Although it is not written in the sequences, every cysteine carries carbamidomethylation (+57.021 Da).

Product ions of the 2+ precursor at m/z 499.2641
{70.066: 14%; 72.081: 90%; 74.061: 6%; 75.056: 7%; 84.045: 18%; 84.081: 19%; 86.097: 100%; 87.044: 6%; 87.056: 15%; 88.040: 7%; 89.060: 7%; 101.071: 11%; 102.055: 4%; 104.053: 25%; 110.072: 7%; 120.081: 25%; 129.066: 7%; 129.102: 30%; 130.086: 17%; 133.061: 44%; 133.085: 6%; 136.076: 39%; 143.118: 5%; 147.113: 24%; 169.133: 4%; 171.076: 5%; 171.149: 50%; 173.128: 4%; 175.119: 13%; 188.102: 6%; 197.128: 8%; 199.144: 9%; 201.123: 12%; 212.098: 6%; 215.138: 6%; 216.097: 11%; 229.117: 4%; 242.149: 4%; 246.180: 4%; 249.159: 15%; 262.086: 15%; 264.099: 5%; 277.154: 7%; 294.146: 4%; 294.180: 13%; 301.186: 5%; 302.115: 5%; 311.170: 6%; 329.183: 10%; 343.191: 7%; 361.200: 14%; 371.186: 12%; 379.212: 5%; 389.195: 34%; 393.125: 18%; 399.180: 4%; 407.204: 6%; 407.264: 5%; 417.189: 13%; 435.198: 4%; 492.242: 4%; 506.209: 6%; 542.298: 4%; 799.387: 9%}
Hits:
- VVTCMIFK, 0.98
Chemical formula: C45H76N10O11S2
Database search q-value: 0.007
Observed mass: 996.514 Da
Stretches of unproven order: T3-M5
Assigned peaks: immonium V 72.081, immonium T 74.061, immonium K-NH3 84.081, immonium L/I 86.097, immonium M 104.053, immonium F 120.081, y1-H2O 129.102, y1-NH3 130.086, y1 147.113, a2 171.149, internal VT-CO 173.128, b2 199.144, internal VT 201.123, internal TC 262.086, y2-NH3 277.154, y2 294.180, internal TCM 393.125, y3 407.264, internal TCMI 506.209, y6 799.387

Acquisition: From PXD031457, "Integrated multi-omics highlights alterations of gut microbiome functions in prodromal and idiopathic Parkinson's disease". Sample details: organism: human gut metagenome; material: feces. Protease: trypsin. Acquired on Q Exactive HF.